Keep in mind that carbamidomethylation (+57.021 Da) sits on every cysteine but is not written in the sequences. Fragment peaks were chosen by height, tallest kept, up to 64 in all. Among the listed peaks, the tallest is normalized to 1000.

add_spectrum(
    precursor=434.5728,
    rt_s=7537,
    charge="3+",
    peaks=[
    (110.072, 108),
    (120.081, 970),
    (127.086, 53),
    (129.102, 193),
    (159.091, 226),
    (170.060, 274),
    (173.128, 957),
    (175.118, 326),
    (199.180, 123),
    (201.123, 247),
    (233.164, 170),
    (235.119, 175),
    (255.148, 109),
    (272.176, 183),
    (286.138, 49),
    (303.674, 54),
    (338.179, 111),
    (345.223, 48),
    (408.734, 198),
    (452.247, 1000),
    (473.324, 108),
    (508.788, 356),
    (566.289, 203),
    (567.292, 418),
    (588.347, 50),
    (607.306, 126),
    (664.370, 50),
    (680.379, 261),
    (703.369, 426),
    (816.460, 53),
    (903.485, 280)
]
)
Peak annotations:
175.118: y1 +R
345.223: y3 +GI
473.324: y4 +K
588.347: y5 +D
703.369: y6 +D
816.460: y7 +L
408.734: y7^2
903.485: y8 +S
452.247: y8^2
508.788: y9^2 +I
286.138: b3 +DGL
Hits:
  DGLISLDDKGIR, 0.99
Bond coverage: 8 of 11; Taxon: Pseudomonas putida; Neutral mass: 1300.697 Da

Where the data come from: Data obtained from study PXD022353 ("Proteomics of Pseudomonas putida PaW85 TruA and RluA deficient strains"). The biological source of the sample is Pseudomonas putida KT2440. Proteins were cut into peptides with trypsin. Instrument = LTQ Orbitrap XL.